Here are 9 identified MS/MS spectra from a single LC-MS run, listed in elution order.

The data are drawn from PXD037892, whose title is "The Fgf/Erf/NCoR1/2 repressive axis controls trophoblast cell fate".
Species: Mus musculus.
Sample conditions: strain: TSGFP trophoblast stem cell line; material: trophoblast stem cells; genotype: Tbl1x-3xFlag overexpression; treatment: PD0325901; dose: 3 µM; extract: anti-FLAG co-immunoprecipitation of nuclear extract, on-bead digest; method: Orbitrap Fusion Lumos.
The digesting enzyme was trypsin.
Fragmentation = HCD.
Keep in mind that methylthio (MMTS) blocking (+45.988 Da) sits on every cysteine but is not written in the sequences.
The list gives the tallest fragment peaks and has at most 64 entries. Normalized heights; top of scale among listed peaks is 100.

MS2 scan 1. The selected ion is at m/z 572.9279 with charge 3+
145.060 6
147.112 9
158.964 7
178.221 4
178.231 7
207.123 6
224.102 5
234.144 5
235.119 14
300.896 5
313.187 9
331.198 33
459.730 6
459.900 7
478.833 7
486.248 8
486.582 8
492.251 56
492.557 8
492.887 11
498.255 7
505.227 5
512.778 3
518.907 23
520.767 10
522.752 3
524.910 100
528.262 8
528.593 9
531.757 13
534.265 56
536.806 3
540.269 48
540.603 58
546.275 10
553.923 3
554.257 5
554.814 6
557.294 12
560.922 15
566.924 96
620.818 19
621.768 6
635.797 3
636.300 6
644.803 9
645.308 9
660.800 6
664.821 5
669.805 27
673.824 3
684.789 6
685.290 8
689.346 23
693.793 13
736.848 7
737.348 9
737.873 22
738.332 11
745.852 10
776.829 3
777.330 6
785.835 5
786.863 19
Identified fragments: 145.060 b2, 147.112 y1, 207.123 internal PH-CO, 224.102 b3-H2O, 234.144 y2, 235.119 internal PH, 313.187 y3-H2O, 331.198 y3, 492.557 y13+++, 492.887 y13+++ isotope, 512.778 y10-H3PO4++, 524.910 y14+++, 531.757 b11-H3PO4++, 540.269 p-H3PO4+++, 540.603 p-H3PO4+++ isotope, 553.923 y15+++, 554.257 y15+++ isotope, 557.294 y5, 566.924 p-H2O+++, 620.818 y12-H3PO4++, 644.803 b13-H3PO4++, 645.308 b13-H3PO4++ isotope, 660.800 y12-H2O++, 669.805 y12++, 684.789 b13-H2O++, 685.290 b13-H2O++ isotope, 689.346 y13-H3PO4++, 693.793 b13++, 736.848 b15-H3PO4++, 737.348 b15-H3PO4++ isotope, 737.873 y14-H3PO4++, 738.332 y13++, 776.829 b15-H2O++, 785.835 b15++, 786.863 y14++
Peptide matches: {"GSPHSEGGKRS(ph)PEPSK": "95%"}
Order not fixed by the main ion series: S5-S11, P12-E13

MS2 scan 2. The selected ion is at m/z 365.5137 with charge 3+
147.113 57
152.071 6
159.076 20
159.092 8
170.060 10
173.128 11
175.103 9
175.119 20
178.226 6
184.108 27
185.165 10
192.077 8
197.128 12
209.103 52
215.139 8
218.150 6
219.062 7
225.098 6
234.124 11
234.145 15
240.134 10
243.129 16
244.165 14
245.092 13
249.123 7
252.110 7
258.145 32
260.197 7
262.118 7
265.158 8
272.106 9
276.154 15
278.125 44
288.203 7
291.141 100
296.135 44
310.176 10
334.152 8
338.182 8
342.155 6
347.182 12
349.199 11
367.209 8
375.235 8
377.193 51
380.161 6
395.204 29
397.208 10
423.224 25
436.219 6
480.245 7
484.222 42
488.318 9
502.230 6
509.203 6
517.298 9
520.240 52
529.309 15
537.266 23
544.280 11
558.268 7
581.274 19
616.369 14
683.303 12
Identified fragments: 147.113 y1, 209.103 b2, 225.098 internal HS, 234.124 internal NF-CO, 258.145 y2-H2O, 262.118 internal NF, 276.154 y2, 278.125 b3-H2O, 296.135 b3, 342.155 y5-NH3++, 367.209 a4, 377.193 b4-H2O, 395.204 b4, 423.224 y3, 520.240 y4-NH3, 537.266 y4, 558.268 b5, 683.303 y5-NH3
Peptide matches: {"AHSVYNFEK": "99%"}
Order not fixed by the main ion series: A1-H2

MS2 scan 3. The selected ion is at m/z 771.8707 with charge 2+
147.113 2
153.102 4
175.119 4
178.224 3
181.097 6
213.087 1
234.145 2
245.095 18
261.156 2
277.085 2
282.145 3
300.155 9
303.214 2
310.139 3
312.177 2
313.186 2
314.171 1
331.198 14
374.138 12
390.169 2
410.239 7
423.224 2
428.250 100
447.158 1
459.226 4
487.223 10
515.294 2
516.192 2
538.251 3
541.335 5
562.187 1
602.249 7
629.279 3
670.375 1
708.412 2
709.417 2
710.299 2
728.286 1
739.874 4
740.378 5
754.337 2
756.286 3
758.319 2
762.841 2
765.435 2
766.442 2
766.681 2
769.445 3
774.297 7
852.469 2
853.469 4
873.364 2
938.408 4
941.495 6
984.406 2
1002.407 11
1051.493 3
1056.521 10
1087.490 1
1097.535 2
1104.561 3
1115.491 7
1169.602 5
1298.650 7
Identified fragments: 147.113 y1, 181.097 b2-CH4SO, 234.145 y2, 245.095 b2, 277.085 internal M(ox)E, 282.145 internal PPS, 310.139 b3-CH4SO, 313.186 y3-H2O, 314.171 y3-NH3, 331.198 y3, 374.138 b3, 390.169 internal M(ox)EI, 410.239 y4-H2O, 423.224 b4-CH4SO, 428.250 y4, 459.226 a4, 487.223 b4, 538.251 b5-CH4SO, 541.335 y5, 602.249 b5, 670.375 y6, 710.299 b7-CH4SO, 739.874 p-CH4SO++, 740.378 p-CH4SO++ isotope, 756.286 b7-H2O, 769.445 y7, 774.297 b7, 873.364 b8, 938.408 b9-CH4SO, 941.495 y9, 984.406 b9-H2O, 1002.407 b9, 1051.493 b10-CH4SO, 1056.521 y10, 1087.490 a10, 1115.491 b10, 1169.602 y11, 1298.650 y12
Peptide matches: {"PM(ox)EIDGDVEIPPSK": "90%", "P(ox)MEIDGDVEIPPSK": "5%"}
The site of the modification is ambiguous.
Order not fixed by the main ion series: P1-M2, G6-D7

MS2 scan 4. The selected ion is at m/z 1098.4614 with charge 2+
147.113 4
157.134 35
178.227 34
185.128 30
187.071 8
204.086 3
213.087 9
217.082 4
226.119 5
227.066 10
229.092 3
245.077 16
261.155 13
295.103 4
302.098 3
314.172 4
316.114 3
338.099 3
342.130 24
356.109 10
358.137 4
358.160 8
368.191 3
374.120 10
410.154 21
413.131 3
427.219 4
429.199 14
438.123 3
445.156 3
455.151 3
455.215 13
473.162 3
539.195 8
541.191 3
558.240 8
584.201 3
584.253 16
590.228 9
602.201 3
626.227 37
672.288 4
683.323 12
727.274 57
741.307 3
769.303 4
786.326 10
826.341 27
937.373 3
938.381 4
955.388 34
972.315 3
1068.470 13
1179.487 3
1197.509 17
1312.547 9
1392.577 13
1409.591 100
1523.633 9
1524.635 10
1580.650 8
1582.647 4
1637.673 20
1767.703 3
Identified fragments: 147.113 y1, 157.134 a2, 185.128 b2, 187.071 internal EG, 213.087 internal PD, 217.082 internal SE, 227.066 internal ED-H2O, 229.092 internal GGN, 245.077 internal ED, 261.155 y2, 302.098 internal DEG, 314.172 b3, 342.130 internal PDE, 356.109 internal EDE-H2O, 358.137 internal EGGN, 358.160 internal IED, 374.120 internal EDE, 410.154 y3, 429.199 b4, 455.215 internal PDEI, 539.195 y4, 558.240 b5, 584.253 internal PDEIE, 626.227 y5, 672.288 b7, 683.323 internal PDEIEV, 727.274 y6, 769.303 b8-NH3, 786.326 b8, 826.341 y7, 937.373 y8-H2O, 938.381 y8-H2O isotope, 955.388 y8, 1068.470 y9, 1197.509 y10, 1312.547 y11, 1392.577 y12-NH3, 1409.591 y12, 1523.633 y13, 1524.635 y13 isotope, 1580.650 y14, 1637.673 y15
Peptide matches: {"AIEDEGGNPDEIEVTSECNK as its M+1 isotope": "99%"}
Order not fixed by the main ion series: A1-I2

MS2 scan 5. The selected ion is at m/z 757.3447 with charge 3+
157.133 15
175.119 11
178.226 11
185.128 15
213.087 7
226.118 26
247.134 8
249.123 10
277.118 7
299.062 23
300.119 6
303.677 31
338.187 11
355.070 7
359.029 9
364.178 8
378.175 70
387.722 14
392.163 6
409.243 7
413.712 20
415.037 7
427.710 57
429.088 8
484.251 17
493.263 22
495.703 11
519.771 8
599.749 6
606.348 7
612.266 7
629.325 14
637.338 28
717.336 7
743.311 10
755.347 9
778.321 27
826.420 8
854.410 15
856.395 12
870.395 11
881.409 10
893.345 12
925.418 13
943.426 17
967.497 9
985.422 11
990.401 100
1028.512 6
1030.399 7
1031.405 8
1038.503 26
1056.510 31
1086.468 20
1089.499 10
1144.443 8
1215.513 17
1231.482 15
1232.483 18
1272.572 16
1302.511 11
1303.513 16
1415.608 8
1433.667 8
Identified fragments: 247.134 b4++, 303.677 b5++, 338.187 b3-H2O, 378.175 b6++, 392.163 internal PMY, 409.243 y3, 427.710 b7++, 484.251 b8++, 493.263 b4, 519.771 b9++, 606.348 b5, 637.338 y5, 743.311 b13-H2O++, 755.347 b6, 826.420 a7, 854.410 b7, 881.409 y7, 967.497 b8, 1030.399 y8, 1031.405 y8 isotope, 1144.443 y9, 1231.482 y10, 1232.483 y10 isotope, 1302.511 y11, 1303.513 y11 isotope, 1415.608 y12
Peptide matches: {"RQAHLCVLASNCDEPMYVK as its M+1 isotope": "99%"}
Order not fixed by the main ion series: R1-H4, D13-E14, P15-M16, Y17-K19

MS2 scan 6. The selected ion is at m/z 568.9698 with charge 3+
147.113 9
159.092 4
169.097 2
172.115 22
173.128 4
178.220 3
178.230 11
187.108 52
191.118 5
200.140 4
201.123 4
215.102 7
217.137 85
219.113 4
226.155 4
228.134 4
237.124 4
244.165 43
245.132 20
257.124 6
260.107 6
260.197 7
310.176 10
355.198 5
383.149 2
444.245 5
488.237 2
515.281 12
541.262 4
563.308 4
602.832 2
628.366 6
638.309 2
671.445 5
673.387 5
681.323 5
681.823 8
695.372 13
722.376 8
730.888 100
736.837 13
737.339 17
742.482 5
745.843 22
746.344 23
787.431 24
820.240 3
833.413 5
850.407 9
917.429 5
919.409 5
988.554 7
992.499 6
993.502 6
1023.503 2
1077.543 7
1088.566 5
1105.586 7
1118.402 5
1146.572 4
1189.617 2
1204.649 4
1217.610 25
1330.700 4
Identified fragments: 147.113 y1, 187.108 y3++, 200.140 internal QV-CO, 217.137 a2, 226.155 y2-H2O, 228.134 internal QV, 244.165 y2, 245.132 b2, 257.124 internal AGQ, 355.198 y3-H2O, 444.245 y4, 488.237 y9-NH3++, 515.281 y5, 602.832 y11++, 628.366 y6, 695.372 y13++, 722.376 y14-NH3++, 730.888 y14++, 787.431 y15++, 850.407 b8, 992.499 y9, 993.502 y9 isotope, 1077.543 b10, 1088.566 y10-NH3, 1105.586 y10, 1204.649 y11
Peptide matches: {"MIAGQVLDINLAAEPK, carrying a sodium ion in place of a proton (+21.982 Da) at an undetermined site": "90%"}

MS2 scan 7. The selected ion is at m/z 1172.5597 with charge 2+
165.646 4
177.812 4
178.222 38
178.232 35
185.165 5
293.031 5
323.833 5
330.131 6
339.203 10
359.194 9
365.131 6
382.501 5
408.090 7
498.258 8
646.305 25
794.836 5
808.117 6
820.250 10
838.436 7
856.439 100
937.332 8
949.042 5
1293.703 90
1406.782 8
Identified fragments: 330.131 internal EEA, 339.203 internal IPQ, 359.194 y3, 408.090 internal EEC, 498.258 internal PIGET, 646.305 y6, 838.436 y8-H2O, 856.439 y8, 937.332 b8, 1293.703 y12, 1406.782 y13
Peptide matches: {"VTEECEEAIPQLVPIGETPDK as its M+1 isotope": "90%"}
Order not fixed by the main ion series: V1-A8, P10-V13, P14-I15, G16-T18, P19-K21

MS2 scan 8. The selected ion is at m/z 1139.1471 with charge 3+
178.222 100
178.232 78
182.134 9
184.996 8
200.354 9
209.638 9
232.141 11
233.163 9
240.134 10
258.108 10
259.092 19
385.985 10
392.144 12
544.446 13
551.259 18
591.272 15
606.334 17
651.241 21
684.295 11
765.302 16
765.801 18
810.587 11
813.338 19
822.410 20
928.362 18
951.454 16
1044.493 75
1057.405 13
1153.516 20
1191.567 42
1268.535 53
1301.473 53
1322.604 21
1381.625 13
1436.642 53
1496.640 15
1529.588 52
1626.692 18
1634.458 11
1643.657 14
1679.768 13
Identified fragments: 232.141 y2, 392.144 internal FED, 606.334 y6, 651.241 b11++, 684.295 b6, 765.302 b13++, 765.801 b13++ isotope, 813.338 b7, 822.410 y8, 928.362 b8, 951.454 y9, 1057.405 b9, 1153.516 y11, 1268.535 y12, 1301.473 b11, 1381.625 y13, 1496.640 y14, 1529.588 b13
Peptide matches: {"RPDGEEEDEEDIDLFEDIDSDESEGGLFGR as its M+1 isotope": "90%"}
Order not fixed by the main ion series: R1-E6, E10-D11, I12-D13, L14-E16, S20-D21, S23-E24, G25-F28, G29-R30

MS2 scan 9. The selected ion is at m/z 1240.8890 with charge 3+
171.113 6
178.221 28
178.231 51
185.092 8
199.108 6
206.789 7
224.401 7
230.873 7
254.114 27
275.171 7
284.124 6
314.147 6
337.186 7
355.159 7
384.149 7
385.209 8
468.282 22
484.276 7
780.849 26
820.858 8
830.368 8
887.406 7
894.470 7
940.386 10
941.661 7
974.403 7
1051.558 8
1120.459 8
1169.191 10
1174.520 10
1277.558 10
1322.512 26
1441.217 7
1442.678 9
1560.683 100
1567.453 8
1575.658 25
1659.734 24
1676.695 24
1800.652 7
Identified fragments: 171.113 internal PT-CO, 185.092 internal SP, 199.108 internal PT, 275.171 y2, 284.124 internal PGE, 385.209 internal VTPS, 484.276 internal PSSIV, 780.849 y14++, 830.368 y15++, 894.470 y8, 974.403 b20++, 1277.558 y11, 1322.512 b13, 1560.683 y14, 1575.658 b16, 1659.734 y15, 1676.695 b17
Peptide matches: {"DSPTGSSGSFHLCPGVTPSSIVPGESCFSASFVQQK as its M+1 isotope": "90%"}
Order not fixed by the main ion series: D1-C13, P14-V16, P18-S20, P23-E25, S26-F28, S29-Q34, Q35-K36